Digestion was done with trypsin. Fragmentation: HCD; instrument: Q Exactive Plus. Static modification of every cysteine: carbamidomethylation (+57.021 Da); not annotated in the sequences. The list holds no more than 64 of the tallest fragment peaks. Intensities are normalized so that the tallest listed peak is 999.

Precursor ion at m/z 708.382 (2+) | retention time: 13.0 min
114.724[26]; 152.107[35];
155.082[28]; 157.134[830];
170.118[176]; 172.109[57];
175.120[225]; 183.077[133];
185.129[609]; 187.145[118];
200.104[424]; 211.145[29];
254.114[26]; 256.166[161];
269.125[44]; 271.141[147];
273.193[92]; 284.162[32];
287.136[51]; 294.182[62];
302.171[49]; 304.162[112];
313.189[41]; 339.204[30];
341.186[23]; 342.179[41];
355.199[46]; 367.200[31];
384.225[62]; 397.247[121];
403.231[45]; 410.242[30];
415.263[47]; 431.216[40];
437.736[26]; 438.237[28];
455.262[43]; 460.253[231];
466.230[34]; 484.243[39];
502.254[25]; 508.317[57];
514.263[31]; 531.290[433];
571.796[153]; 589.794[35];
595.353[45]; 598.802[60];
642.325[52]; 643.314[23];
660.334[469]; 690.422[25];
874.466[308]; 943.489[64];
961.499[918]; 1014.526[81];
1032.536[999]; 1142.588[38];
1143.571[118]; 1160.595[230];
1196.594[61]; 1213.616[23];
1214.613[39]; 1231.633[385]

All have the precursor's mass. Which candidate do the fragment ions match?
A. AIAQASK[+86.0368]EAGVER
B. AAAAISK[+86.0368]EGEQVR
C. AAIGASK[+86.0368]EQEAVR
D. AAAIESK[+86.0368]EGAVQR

Choice A, AIAQASK[+86.0368]EAGVER. b and y ions that find a matching peak: 16 for A, 5 for B, 8 for C and 3 for D.

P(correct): 0.90
Explained peaks: y1 175.12, y2 304.16, y3 403.23, y4 460.25, y5 531.29, y6 660.33, y7 874.47, y7 2+ 437.74, y8 961.50, y9 1032.54, y10 1160.60, y11 1231.63, b2 185.13, b3 256.17, b4 384.23, b5 455.26, y2-NH3 287.14, y5-NH3 514.26, y6-H2O 642.33, y8-H2O 943.49, y9-H2O 1014.53, y10-H2O 1142.59, y10-NH3 1143.57, y10-H2O 2+ 571.80, y11-H2O 1213.62, y11-NH3 1214.61, b4-NH3 367.20, b5-NH3 438.24, a2 157.13, internal AQ-CO 172.11, internal AQ 200.10, internal AQA 271.14, internal SK[+86.0368]-H2O 284.16, internal SK[+86.0368] 302.17, internal IAQ 313.19, internal SK[+86.0368]E 431.22, internal ASK[+86.0368]E 502.25